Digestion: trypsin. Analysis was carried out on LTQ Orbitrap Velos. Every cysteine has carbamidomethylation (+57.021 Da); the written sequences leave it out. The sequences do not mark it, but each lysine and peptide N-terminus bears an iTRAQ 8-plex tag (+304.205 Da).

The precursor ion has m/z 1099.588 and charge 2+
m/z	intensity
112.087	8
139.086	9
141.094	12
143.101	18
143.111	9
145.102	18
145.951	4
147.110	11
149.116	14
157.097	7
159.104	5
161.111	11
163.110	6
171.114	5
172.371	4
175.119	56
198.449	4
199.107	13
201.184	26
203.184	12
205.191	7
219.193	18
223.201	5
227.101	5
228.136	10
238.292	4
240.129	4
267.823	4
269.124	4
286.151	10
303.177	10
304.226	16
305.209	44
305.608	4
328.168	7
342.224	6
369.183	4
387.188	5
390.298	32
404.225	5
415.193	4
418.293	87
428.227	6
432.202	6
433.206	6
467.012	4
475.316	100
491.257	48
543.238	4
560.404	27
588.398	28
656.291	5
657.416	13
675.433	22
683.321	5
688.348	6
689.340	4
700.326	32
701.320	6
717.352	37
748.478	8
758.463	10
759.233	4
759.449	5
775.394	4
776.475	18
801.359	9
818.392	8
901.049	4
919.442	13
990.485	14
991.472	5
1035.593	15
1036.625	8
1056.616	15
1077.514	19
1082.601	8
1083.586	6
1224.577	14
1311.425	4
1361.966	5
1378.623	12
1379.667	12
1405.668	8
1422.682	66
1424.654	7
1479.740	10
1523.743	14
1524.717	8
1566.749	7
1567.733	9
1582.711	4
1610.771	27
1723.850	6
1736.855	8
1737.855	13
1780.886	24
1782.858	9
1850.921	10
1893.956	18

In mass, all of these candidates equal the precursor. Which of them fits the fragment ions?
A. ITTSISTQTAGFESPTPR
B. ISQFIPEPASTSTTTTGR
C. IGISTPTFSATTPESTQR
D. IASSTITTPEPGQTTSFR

Candidate C: IGISTPTFSATTPESTQR.

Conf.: 0.99
Peak assignments: 112.087 -> R-NH3 immonium; 171.114 -> int(GI); 175.119 -> y1; 199.107 -> int(TP); 227.101 -> int(PE); 286.151 -> y2-NH3; 303.177 -> y2; 387.188 -> int(STPT); 390.298 -> a1; 404.225 -> y3; 418.293 -> b1; 433.206 -> int(PTFS); 475.316 -> b2; 491.257 -> y4; 543.238 -> int(PESTQ); 560.404 -> a3; 588.398 -> b3; 657.416 -> b4-H2O; 675.433 -> b4; 700.326 -> y6-NH3; 717.352 -> y6; 758.463 -> b5-H2O; 776.475 -> b5; 818.392 -> y7; 919.442 -> y8; 990.485 -> y9; 1077.514 -> y10; 1224.577 -> y11; 1405.668 -> y13-NH3; 1422.682 -> y13; 1523.743 -> y14; 1610.771 -> y15; 1723.850 -> y16; 1780.886 -> y17